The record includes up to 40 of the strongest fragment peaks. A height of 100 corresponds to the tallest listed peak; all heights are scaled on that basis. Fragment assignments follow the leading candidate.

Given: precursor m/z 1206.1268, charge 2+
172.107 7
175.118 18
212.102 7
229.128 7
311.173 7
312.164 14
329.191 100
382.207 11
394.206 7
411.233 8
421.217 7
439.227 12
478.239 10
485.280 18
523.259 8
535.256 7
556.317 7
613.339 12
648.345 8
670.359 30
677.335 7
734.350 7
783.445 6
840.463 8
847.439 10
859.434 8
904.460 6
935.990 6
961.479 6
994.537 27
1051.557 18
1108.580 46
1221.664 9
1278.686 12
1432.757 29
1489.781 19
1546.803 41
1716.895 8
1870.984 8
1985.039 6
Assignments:
- y1, 175.118
- y3, 329.191
- y5, 485.280
- y6, 556.317
- y7, 613.339
- y8, 670.359
- y9, 783.445
- y10, 840.463
- y12, 994.537
- y13, 1051.557
- y14, 1108.580
- y15, 1221.664
- y16, 1278.686
- y18, 1432.757
- y19, 1489.781
- y20, 1546.803
- y22, 1716.895
- y24, 1870.984
- y24^2, 935.990
- y3-NH3, 312.164
- y4-NH3, 411.233
- b8-H2O, 523.259
- b10-H2O, 677.335
- b11-H2O, 734.350
- b12-H2O, 847.439
- b13-H2O, 904.460
- b14-H2O, 961.479
- a3, 172.107
- internal GGP, 212.102
- internal PGGLG, 382.207
- internal PGGLGG, 439.227
Possible sequences: {"GAAGGLGGPGGLGGPGGLGGPGGLGGAGVPGR": 0.99}
Elemental formula: C102H167N35O33
Monoisotopic mass: 2410.2466 Da
Mass error: -3.1 ppm
Bond coverage: 18 of 31
Observed mass: 2410.239 Da
Peptide ends: one end was not made by the enzyme
Order not fixed by the main ion series: G1-G8, P9-G10, G11-L12, P15-G16, P21-G22, G28-V29, P30-G31

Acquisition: Runs compare knockout and wild-type samples across two acquisition batches. The later batch pairs liver and lung samples from individual knockout and wild-type animals; the earlier batch splits samples into H and L groups. Digestion protease: trypsin. Fragmented by HCD.